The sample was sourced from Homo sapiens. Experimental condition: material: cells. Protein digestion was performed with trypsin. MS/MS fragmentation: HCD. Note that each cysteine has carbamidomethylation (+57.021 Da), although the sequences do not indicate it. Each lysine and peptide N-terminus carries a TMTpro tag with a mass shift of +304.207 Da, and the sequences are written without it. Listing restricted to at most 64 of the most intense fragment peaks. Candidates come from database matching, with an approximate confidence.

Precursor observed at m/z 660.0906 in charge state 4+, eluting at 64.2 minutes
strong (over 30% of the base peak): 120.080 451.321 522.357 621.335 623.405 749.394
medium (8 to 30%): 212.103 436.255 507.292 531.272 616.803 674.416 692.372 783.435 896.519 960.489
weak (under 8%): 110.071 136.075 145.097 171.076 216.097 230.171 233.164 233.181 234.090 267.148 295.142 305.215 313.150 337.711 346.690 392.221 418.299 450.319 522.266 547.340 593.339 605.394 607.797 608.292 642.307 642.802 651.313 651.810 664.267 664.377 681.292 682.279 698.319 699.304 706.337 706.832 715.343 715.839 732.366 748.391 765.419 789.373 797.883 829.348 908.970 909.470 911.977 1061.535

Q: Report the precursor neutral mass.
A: It is 2636.333 Da, since (m/z − 1.00728) × 4 gives that value.

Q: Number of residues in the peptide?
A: It has 19 residues.

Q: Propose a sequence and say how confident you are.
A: MANAGPNTNGSQFFICTAK (99%)

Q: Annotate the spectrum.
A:
120.08	imm. F
212.10	internal PN
216.10	internal NT
267.15	internal FF-CO
295.14	internal FF
305.22	intact tag
313.15	internal PNT
392.22	y4(2+)
436.26	b1
451.32	y1
507.29	b2
522.36	y2
593.34	a3
605.39	y3-H2O
621.34	b3
623.41	y3
664.38	a4
692.37	b4
732.37	b5-NH3
749.39	b5
765.42	y4-H2O
783.44	y4
896.52	y5
960.49	b7
1061.54	b8